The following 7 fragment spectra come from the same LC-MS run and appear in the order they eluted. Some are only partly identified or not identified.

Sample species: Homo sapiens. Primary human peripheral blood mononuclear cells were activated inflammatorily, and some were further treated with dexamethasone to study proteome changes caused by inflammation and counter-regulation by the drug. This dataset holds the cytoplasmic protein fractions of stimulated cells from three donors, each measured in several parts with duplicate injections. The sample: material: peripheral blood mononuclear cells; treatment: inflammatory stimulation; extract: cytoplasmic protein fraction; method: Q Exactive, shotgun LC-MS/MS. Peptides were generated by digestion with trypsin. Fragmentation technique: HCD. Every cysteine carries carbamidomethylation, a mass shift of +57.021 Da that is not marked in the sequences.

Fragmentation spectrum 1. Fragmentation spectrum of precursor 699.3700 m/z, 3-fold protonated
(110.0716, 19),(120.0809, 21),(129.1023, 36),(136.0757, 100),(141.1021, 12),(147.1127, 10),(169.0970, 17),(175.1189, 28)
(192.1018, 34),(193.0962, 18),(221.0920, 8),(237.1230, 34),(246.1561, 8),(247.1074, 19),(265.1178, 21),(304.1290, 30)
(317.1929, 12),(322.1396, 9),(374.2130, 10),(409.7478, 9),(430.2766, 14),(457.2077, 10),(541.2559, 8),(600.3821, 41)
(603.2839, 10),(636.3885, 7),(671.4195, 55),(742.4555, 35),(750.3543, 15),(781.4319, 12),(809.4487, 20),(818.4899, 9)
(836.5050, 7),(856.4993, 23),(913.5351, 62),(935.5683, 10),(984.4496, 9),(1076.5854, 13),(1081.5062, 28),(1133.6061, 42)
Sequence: [Carbamyl]-VDSLLKYTGYGNAAGLLAAR [good]
Formula: C93H150N26O29
Organism: Homo sapiens
Order taken from the database: V1-T8, Y10-G11, G15-L16
Interpreted peaks: {"imm. Y": 136.0757, "y1": 175.1189, "int. GY-28": 193.0962, "int. GY": 221.0920, "int. YT-28": 237.1230, "y2": 246.1561, "int. YT-18": 247.1074, "int. YT": 265.1178, "int. YTG-18": 304.1290, "y3": 317.1929, "int. YTG": 322.1396, "y4": 430.2766, "y6": 600.3821, "y7": 671.4195, "y8": 742.4555, "y9": 856.4993, "y11": 1076.5854, "y12": 1133.6061}

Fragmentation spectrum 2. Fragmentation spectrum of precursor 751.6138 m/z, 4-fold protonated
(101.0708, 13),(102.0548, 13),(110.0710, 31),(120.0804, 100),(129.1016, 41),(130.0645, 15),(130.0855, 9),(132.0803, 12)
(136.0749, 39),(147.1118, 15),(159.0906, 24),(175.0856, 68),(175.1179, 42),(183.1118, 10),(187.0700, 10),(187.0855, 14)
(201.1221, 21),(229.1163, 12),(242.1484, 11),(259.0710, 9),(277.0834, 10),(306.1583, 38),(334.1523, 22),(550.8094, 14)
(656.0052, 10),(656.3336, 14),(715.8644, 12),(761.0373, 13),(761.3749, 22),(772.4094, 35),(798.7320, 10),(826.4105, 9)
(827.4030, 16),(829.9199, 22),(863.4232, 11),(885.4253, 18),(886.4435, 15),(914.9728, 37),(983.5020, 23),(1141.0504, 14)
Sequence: FWEM[Oxidation]IGEEHGIDLAGSDRGASALQLER [good]
Formula: C129H199N37O44S
Organism: Homo sapiens
Order taken from the database: F1-W2, E3-M4, G6-E8, G10-I11, A14-D17, R18-E26
Interpreted peaks: {"imm. Q": 101.0708, "imm. E": 102.0548, "imm. H": 110.0710, "imm. F": 120.0804, "imm. W": 159.0906, "y1": 175.1179, "int. GE": 187.0700, "int. ID-28": 201.1221, "int. ID": 229.1163, "int. LQ": 242.1484, "int. EM[Oxidation]-18": 259.0710, "int. EM[Oxidation]": 277.0834, "a2": 306.1583, "b2": 334.1523, "y10^2": 550.8094, "y19^3": 656.0052, "y19^3 iso1": 656.3336, "y14^2": 715.8644, "y22^3": 761.0373, "y22^3 iso1": 761.3749, "y15^2": 772.4094, "y23^3": 798.7320, "y16^2": 829.9199, "y18^2": 914.9728, "y19^2": 983.5020, "y22^2": 1141.0504}

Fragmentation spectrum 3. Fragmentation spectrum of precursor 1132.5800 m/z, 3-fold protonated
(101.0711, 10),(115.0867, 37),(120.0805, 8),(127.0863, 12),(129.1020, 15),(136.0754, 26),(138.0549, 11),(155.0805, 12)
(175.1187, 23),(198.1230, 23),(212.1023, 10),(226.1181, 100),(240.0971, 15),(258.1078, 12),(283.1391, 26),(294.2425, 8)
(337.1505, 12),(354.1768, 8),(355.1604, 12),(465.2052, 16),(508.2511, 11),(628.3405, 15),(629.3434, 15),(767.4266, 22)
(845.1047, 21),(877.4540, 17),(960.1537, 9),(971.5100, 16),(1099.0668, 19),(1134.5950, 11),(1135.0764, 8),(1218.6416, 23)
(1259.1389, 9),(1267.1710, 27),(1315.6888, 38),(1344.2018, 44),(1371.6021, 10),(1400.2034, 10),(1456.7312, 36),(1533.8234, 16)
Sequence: QEPQPQGPPPAAGAVASYDYLVIGGGSGGLASARR picked at isotope +1 [good]
Formula: C148H232N44O48
Organism: Homo sapiens
Order taken from the database: Q1-E2, P5-Q6, P10-A11, G13-D19, Y20-L21, V22-R34
Interpreted peaks: {"a1": 101.0711, "int. GP-28": 127.0863, "imm. Y": 136.0754, "int. GP": 155.0805, "y1": 175.1187, "int. PQ-28": 198.1230, "int. PQ": 226.1181, "b2-18": 240.0971, "b2": 258.1078, "int. PQG": 283.1391, "b3-18": 337.1505, "int. QPQ": 354.1768, "b3": 355.1604, "b4-18": 465.2052, "int. PQPQG": 508.2511, "y14^2": 629.3434, "y16^2": 767.4266, "y11-17": 971.5100, "y23^2": 1099.0668, "y24^2": 1134.5950, "y26^2": 1218.6416, "y27^2": 1267.1710, "y28^2": 1315.6888, "y29^2": 1344.2018, "y31^2": 1456.7312, "y16": 1533.8234}

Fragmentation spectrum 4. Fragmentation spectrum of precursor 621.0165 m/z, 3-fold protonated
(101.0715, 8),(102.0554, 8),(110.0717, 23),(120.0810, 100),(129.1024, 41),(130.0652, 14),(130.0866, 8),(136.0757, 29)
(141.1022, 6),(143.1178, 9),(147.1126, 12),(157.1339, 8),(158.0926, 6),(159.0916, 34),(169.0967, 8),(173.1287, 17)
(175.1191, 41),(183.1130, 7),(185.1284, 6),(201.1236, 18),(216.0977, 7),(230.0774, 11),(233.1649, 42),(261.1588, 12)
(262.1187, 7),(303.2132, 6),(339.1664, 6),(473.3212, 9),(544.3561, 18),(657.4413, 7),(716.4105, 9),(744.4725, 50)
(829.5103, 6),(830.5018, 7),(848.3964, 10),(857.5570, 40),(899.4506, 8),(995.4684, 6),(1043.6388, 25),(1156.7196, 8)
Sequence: IFN[Deamidated]TNNLWISLAAVKR [speculative]; alternatively IFNTNN[Deamidated]LWISLAAVKR [speculative]; alternatively IFNTN[Deamidated]NLWISLAAVKR [speculative]
The doubt is over which residue is modified.
Organism: Homo sapiens
Interpreted peaks (top candidate): {"imm. F": 120.0810, "int. LA-28": 157.1339, "y1-17": 158.0926, "imm. W": 159.0916, "int. IS-28": 173.1287, "y1": 175.1191, "int. IS-18": 183.1130, "int. LA": 185.1284, "int. IS": 201.1236, "int. TN": 216.0977, "a2": 233.1649, "b2": 261.1588, "y2": 303.2132, "y4": 473.3212, "y5": 544.3561, "y6": 657.4413, "y7": 744.4725, "y8": 857.5570, "y9": 1043.6388, "y10": 1156.7196}

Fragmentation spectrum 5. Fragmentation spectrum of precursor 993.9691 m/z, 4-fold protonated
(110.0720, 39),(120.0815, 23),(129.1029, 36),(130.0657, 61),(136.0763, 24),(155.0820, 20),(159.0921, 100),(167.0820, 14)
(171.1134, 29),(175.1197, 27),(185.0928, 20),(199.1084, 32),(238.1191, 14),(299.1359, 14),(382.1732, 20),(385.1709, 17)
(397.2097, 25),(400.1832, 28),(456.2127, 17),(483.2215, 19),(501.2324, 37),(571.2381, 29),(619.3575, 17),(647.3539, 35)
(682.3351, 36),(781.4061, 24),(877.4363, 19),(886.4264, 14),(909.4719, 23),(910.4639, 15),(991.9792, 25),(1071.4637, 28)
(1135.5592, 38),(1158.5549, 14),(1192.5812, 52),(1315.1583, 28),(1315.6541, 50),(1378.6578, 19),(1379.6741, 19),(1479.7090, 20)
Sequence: TPSNTPSAEADWSPGLELHPDYKTWGPEQVCSFLR [good]
Formula: C177H258N46O57S
Organism: Homo sapiens
Order taken from the database: T1-P2, S3-N4, P6-D11, W12-S13, P14-H19, P20-K23, P27-E28, C31-L34
Interpreted peaks: {"imm. H": 110.0720, "imm. F": 120.0815, "imm. Y": 136.0763, "int. PG": 155.0820, "imm. W": 159.0921, "int. PS-18": 167.0820, "a2": 171.1134, "y1": 175.1197, "int. PS": 185.0928, "b2": 199.1084, "int. PSN": 299.1359, "b4-18": 382.1732, "int. PSAE": 385.1709, "int. PGLE": 397.2097, "b4": 400.1832, "int. PSAEA": 456.2127, "b5-18": 483.2215, "b5": 501.2324, "int. PSAEAD": 571.2381, "int. PGLELH": 647.3539, "y5": 682.3351, "y6": 781.4061, "y7": 909.4719, "y16^2": 991.9792, "b11": 1071.4637, "y9": 1135.5592, "y10": 1192.5812, "y22^2": 1315.1583, "y22^2 iso1": 1315.6541, "y11": 1378.6578, "y12": 1479.7090}

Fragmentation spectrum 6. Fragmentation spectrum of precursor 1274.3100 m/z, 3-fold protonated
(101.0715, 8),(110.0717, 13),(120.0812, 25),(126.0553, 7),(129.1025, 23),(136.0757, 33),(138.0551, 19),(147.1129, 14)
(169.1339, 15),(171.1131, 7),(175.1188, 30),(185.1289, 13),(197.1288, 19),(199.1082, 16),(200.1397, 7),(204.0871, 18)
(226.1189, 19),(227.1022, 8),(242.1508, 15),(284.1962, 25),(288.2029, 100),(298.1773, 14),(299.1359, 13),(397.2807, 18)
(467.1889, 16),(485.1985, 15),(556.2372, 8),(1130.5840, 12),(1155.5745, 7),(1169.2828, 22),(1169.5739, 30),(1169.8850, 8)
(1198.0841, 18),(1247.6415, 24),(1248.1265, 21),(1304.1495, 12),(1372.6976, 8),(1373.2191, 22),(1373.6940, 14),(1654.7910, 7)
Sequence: LTTPTYGDLNHLVSATMSGVTTCLRFPGQLNADLR picked at isotope +1 [tentative]
Interpreted peaks: {"imm. Q": 101.0715, "imm. H": 110.0717, "imm. F": 120.0812, "imm. Y": 136.0757, "int. TP-28": 171.1131, "y1": 175.1188, "b2-18": 197.1288, "int. TP": 199.1082, "int. QL": 242.1508, "y2": 288.2029, "b3-18": 298.1773, "y10": 1130.5840, "y22^2": 1198.0841, "y23^2": 1247.6415, "y24^2": 1304.1495, "y25^2": 1372.6976}

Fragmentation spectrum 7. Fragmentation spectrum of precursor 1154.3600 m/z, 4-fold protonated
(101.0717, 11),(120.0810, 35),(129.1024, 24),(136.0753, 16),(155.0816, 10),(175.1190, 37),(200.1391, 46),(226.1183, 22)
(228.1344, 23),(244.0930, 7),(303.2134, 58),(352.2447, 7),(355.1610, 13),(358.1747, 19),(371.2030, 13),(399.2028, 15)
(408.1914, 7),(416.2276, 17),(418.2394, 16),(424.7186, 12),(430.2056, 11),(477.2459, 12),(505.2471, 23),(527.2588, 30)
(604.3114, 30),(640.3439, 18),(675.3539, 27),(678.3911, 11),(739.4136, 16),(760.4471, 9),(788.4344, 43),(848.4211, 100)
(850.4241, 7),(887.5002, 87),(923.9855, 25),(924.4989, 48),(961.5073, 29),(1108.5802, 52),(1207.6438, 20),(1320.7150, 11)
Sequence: NIPPYFVALVPQEEELDDQKIQVTPPGFQLVFLPFADDKR picked at isotope +1 [good]
Formula: C216H326N50O62
Organism: Homo sapiens
Order taken from the database: N1-I2, P3-T24, P25-Q29, P34-F35, A36-D37
Interpreted peaks: {"imm. Q": 101.0717, "imm. F": 120.0810, "imm. Y": 136.0753, "int. PG": 155.0816, "y1": 175.1190, "a2": 200.1391, "int. PQ": 226.1183, "b2": 228.1344, "int. DQ": 244.0930, "y2": 303.2134, "int. PQE": 355.1610, "int. PPY": 358.1747, "int. PPGF": 399.2028, "int. PYF": 408.1914, "y3": 418.2394, "y7^2": 424.7186, "int. PGFQ": 430.2056, "int. PPYF": 505.2471, "int. PPGFQ": 527.2588, "y5": 604.3114, "int. PPGFQL": 640.3439, "y7": 848.4211, "y16^2": 923.9855, "y8": 961.5073, "y9": 1108.5802, "y10": 1207.6438, "y11": 1320.7150}